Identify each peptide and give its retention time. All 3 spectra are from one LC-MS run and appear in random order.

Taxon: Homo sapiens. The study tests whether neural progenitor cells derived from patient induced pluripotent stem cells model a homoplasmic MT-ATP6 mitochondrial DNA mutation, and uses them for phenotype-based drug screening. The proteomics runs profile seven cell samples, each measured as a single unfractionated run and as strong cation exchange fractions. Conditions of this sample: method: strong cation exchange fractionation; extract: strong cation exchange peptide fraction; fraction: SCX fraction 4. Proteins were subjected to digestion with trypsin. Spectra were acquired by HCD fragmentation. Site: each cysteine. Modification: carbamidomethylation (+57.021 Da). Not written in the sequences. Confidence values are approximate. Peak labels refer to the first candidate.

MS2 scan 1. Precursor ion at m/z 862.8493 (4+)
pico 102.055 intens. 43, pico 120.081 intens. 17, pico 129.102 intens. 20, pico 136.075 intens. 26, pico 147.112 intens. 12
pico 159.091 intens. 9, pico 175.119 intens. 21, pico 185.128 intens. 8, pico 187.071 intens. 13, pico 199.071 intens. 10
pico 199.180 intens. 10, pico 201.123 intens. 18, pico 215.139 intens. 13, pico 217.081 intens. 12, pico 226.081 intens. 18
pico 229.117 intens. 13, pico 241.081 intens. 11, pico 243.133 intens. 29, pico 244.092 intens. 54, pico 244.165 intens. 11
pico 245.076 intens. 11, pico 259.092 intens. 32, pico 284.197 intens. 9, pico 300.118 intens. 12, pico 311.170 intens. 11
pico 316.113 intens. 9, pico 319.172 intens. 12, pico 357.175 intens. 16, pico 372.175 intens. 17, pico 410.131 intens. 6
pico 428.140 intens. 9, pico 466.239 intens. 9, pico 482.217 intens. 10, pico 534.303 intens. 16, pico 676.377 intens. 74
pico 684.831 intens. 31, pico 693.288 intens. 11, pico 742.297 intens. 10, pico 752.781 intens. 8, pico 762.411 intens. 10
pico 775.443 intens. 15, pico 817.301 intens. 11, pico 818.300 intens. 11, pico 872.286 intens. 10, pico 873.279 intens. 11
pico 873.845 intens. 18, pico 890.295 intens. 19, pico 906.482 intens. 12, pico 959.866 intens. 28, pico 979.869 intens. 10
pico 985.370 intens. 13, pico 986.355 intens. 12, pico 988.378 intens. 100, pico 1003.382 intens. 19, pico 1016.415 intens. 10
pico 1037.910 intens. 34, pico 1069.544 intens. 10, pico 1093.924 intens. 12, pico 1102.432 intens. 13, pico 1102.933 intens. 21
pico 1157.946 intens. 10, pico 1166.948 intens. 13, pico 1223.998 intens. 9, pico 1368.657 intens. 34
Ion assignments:
ion	m/z
y1	175.119
y3	482.217
y5	742.297
y7	1016.415
y11++	752.781
y12++	817.301
y13++	873.845
y15++	959.866
y16++	988.378
y17++	1037.910
y18++	1102.432
y19++	1166.948
b2	245.076
b8	890.295
b9	1003.382
y16-NH3++	979.869
y18-NH3++	1093.924
y19-H2O++	1157.946
b4-H2O	428.140
b8-H2O	872.286
b8-NH3	873.279
b9-H2O	985.370
b9-NH3	986.355
a1	102.055
a2	217.081
int. EG	187.071
int. EV-CO	201.123
int. EI-CO	215.139
int. EV	229.117
int. EE-H2O	241.081
int. EI	243.133
int. EE	259.092
int. EGE	316.113
int. EEI	372.175
imm. F	120.081
y18++ M+1	1102.933
Top candidate: EDNSEGEEILEEVGGDLEEEDDHHMEFCR, probability 99%
RT (min): 133.1

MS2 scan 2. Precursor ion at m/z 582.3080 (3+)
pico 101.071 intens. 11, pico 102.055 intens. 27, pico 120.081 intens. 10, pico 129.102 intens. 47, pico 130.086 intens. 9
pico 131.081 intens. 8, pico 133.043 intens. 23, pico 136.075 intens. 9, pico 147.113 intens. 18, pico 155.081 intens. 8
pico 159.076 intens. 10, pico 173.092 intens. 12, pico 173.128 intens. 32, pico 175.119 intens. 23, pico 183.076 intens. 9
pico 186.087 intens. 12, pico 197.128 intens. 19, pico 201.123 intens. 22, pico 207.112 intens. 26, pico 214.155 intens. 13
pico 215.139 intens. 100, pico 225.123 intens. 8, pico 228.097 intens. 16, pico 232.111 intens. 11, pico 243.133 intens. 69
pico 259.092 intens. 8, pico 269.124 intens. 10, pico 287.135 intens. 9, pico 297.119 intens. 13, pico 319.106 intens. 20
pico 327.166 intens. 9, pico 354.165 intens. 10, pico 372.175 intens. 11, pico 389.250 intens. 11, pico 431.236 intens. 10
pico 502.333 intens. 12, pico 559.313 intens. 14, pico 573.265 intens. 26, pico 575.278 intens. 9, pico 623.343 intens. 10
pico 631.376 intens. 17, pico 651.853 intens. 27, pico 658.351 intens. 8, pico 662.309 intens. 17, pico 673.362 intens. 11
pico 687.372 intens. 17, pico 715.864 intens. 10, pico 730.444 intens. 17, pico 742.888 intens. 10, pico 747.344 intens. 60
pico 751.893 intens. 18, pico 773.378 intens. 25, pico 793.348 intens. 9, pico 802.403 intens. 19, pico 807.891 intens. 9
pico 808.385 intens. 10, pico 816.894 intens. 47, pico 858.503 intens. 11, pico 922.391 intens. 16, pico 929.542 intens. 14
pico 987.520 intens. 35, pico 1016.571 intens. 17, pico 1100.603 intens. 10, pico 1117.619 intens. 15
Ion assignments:
ion	m/z
y1	147.113
y3	389.250
y4	502.333
y5	631.376
y6	730.444
y7	858.503
y8	929.542
y9	1016.571
y10	1117.619
y10++	559.313
y12++	623.343
y13++	651.853
y14++	687.372
y15++	751.893
b2	243.133
b3	372.175
y1-H2O	129.102
y1-NH3	130.086
y10-NH3	1100.603
y15-H2O++	742.888
b2-H2O	225.123
b3-H2O	354.165
a2	215.139
int. AGG	186.087
int. SAQ-H2O	269.124
int. SAQ	287.135
imm. Q	101.071
imm. E	102.055
Top candidate: LEEAGGATSAQVELNKK, probability 99%
RT (min): 30.2

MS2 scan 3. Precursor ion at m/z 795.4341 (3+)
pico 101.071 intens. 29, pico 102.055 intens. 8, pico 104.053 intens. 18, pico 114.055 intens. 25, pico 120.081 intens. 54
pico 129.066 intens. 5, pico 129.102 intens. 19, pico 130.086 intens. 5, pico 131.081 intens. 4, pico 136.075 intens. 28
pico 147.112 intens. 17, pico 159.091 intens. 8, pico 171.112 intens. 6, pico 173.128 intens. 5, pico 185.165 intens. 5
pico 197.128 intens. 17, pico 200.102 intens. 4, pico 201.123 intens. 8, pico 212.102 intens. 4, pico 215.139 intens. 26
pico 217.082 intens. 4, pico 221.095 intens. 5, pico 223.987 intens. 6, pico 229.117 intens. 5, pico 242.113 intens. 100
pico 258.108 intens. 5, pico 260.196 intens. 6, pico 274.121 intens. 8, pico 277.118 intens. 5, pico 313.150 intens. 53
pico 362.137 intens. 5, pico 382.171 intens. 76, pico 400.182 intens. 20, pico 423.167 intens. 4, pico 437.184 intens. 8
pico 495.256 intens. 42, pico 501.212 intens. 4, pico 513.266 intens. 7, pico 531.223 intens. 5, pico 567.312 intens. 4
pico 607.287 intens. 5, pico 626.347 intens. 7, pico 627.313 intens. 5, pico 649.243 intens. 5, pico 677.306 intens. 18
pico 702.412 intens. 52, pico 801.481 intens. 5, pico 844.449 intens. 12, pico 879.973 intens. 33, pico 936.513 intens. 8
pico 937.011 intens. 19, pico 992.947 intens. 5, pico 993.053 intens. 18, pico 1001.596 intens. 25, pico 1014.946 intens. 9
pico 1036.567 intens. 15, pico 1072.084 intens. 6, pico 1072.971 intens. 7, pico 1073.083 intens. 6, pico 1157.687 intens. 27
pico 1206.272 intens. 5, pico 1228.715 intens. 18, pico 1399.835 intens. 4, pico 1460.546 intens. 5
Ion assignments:
ion	m/z
y1	147.112
y7	702.412
y8	801.481
y10	1001.596
y12	1157.687
y13	1228.715
y17++	844.449
y18++	879.973
y19++	936.513
y20++	993.053
y21++	1036.567
y22++	1072.084
b1	114.055
b2	242.113
b3	313.150
b4	400.182
b5	513.266
b6	626.347
y1-H2O	129.102
y1-NH3	130.086
b4-H2O	382.171
b5-H2O	495.256
int. AG	129.066
int. GL	171.112
int. SL-CO	173.128
int. VP	197.128
int. QA	200.102
int. SL	201.123
imm. Q	101.071
imm. E	102.055
Top candidate: [Acetyl]-AQASLLACEGLAGVSLVPTAASKK, probability 99%
RT (min): 146.7